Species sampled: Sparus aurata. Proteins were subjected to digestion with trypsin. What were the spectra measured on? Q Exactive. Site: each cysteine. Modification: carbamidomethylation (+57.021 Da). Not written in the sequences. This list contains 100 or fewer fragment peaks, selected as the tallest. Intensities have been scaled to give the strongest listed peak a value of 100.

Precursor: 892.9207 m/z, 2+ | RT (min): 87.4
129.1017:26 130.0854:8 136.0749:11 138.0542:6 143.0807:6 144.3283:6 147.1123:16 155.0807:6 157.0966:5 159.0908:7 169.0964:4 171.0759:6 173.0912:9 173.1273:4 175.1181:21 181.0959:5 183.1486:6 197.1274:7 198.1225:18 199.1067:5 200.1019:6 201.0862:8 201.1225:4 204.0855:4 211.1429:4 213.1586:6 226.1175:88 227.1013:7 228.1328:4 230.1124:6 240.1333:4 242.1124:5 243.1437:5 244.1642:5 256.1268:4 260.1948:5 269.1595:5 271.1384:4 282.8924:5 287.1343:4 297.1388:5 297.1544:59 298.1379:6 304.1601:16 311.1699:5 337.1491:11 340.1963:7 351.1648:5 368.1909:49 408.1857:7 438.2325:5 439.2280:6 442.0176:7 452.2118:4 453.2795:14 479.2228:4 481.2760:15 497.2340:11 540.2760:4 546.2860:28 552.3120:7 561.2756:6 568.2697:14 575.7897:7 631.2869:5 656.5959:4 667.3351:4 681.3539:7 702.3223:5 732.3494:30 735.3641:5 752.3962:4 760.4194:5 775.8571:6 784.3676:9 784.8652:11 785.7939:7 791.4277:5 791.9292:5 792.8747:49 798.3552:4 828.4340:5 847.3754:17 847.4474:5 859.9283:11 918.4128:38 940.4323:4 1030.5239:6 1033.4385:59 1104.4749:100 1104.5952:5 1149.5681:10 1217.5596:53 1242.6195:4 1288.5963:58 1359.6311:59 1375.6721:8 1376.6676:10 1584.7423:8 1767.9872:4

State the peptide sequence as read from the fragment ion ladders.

Precursor m/z = 892.9207, charge = 2+, neutral mass = 1783.827 Da.

y ladder (C-terminus first), start = water + proton (19.018):
y1 175.1181: +156.1003 = R
y2 304.1601: +129.0420 = E
y4 546.2860: +242.1259 = maybe E + L/I, or K + N; order not shown
y 732.3494: +186.0634 = maybe W, or A + D, or E + G; order not shown
y 847.3754: +115.0260 = D
y 918.4128: +71.0374 = A
y 1033.4385: +115.0257 = D
y 1104.4749: +71.0364 = A
y 1217.5596: +113.0847 = L/I
y 1288.5963: +71.0367 = A
y 1359.6311: +71.0348 = A
y 1584.7423: +225.1112 = maybe P + Q; order not shown
Subtracting the last y ion from MH+: 200.09 = maybe A + E; order not shown

Beginning at a proton (1.007), read the b ions from the N-terminus:
b2 201.0862: +200.0789 = maybe A + E; order not shown
b3 298.1379: +97.0517 = P
b5 497.2340: +199.0961 = maybe A + Q; order not shown
b6 568.2697: +71.0357 = A
b7 681.3539: +113.0842 = L/I
b8 752.3962: +71.0423 = A

Joining the ladders at b 298.1379 and y 1359.6311: 128.07 = Q

What the steps support is <gap 200.0789>PQAALADAD<gap 186.0634><gap 242.1259>ER; they leave the rest open. Read L as L or I.

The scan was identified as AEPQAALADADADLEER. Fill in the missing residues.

The gap of 200.0789 is AE, calculated 200.080.
The gap of 186.0634 is AD, calculated 186.064.
The gap of 242.1259 is LE, calculated 242.127.
Peptide mass: 1783.822 Da (calculated).

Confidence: confident
What each peak is:
| m/z | ion |
|---|---|
| 175.1181 | y1 |
| 304.1601 | y2 |
| 546.2860 | y4 |
| 732.3494 | y6 |
| 847.3754 | y7 |
| 918.4128 | y8 |
| 1033.4385 | y9 |
| 1104.4749 | y10 |
| 1217.5596 | y11 |
| 1288.5963 | y12 |
| 1359.6311 | y13 |
| 1584.7423 | y15 |
| 792.8747 | y15++ |
| 201.0862 | b2 |
| 298.1379 | b3 |
| 497.2340 | b5 |
| 568.2697 | b6 |
| 681.3539 | b7 |
| 752.3962 | b8 |
| 287.1343 | y2-NH3 |
| 784.3676 | y15-NH3++ |
| 408.1857 | b4-H2O |
| 479.2228 | b5-H2O |
| 735.3641 | b8-NH3 |
| 173.0912 | a2 |
| 540.2760 | a6 |
| 143.0807 | int AA |
| 198.1225 | int PQ-CO |
| 199.1067 | int EP-CO |
| 200.1019 | int QA |
| 226.1175 | int PQ |
| 227.1013 | int EP |
| 271.1384 | int QAA |
| 297.1544 | int PQA |
| 368.1909 | int PQAA |
| 481.2760 | int PQAAL |
| 552.3120 | int PQAALA |
| 784.8652 | y15-NH3++ 13C |